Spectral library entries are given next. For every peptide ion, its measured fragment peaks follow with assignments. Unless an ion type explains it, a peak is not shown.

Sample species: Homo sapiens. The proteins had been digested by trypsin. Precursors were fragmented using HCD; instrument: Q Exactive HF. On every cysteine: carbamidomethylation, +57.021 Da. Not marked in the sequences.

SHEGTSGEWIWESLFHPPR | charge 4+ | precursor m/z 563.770
159.092 87 Imm-W
173.129 7 internal-SL-28
175.119 33 y1
187.071 7 internal-EG
201.123 6 internal-SL
225.098 26 b2
255.148 4 y2-17
272.174 24 y2
288.135 5 internal-EW-28
300.172 5 internal-WI
316.129 8 internal-EW
351.215 4 y3-18
354.140 8 b3
369.225 100 y3
385.148 4 internal-WES-18
403.163 6 internal-WES
482.755 6 y8-18^2+
485.252 6 internal-SLFH
491.758 14 y8^2+
506.283 35 y4
576.283 15 y9-17^2+
584.795 28 y9^2+
638.252 6 b7-18
653.356 26 y5
656.255 6 b7
734.375 5 y11^2+
785.307 61 b8
853.469 42 y7
943.396 6 a9
971.386 28 b9
982.515 29 y8
1084.479 6 b10
Est. probability: 0.99

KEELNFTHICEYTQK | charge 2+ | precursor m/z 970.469
136.076 19 Imm-Y
147.112 23 y1
230.114 24 internal-TQ
240.134 42 b2-18
257.161 26 y2-18
258.145 67 b2
275.171 32 y2
290.081 22 internal-CE
369.175 18 b3-18
376.219 66 y3
387.186 17 b3
453.142 19 internal-CEY
500.274 24 b4
539.281 45 y4
597.289 36 b5-17
668.330 24 y5
701.322 32 b11^2+
744.353 15 b6-17
768.865 19 y12-17^2+
782.861 26 b12^2+
824.372 31 b13-18^2+
828.355 100 y6
832.890 15 y13-18^2+
833.383 31 b13^2+
841.896 35 y13^2+
862.432 25 b7
888.906 20 b14-17^2+
897.415 25 b14^2+
897.912 34 y14-17^2+
906.413 25 y14^2+
941.439 61 y7
961.461 39 parent-18^2+
961.957 98 parent-17^2+
999.489 66 b8
1078.498 81 y8
1084.578 20 a9
1112.571 68 b9
1179.544 70 y9
1272.612 21 b10
1326.615 40 y10
1401.643 34 b11
1440.658 53 y11
1553.729 16 y12
1564.711 36 b12
1647.755 16 b13-18
1665.756 22 b13
Est. probability: 0.99

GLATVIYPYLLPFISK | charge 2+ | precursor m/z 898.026
129.102 5 y1-18
136.076 12 Imm-Y
143.118 12 a2
155.081 4 internal-AT-18
171.113 18 b2
173.092 4 internal-AT
173.128 7 internal-TV-28
201.123 13 internal-TV
217.133 5 internal-PF-28
233.129 10 internal-YP-28
234.145 11 y2
242.149 13 b3
245.128 14 internal-PF
261.124 18 internal-YP
296.196 7 internal-TVI-18
314.209 5 internal-TVI
325.188 41 b4-18
343.197 15 b4
358.212 16 internal-LPF
374.207 33 internal-IYP
385.243 4 internal-LATV
414.273 4 a5
424.256 34 b5-18
442.267 13 b5
487.294 11 internal-PYLL
537.268 4 internal-IYPY
537.342 6 b6-18
591.350 100 y5
704.434 12 y6
817.520 7 y7
1077.632 43 y9
1240.705 22 y10
1241.698 28 y10 isotope
1353.779 11 y11
1354.779 15 y11 isotope
Est. probability: 0.99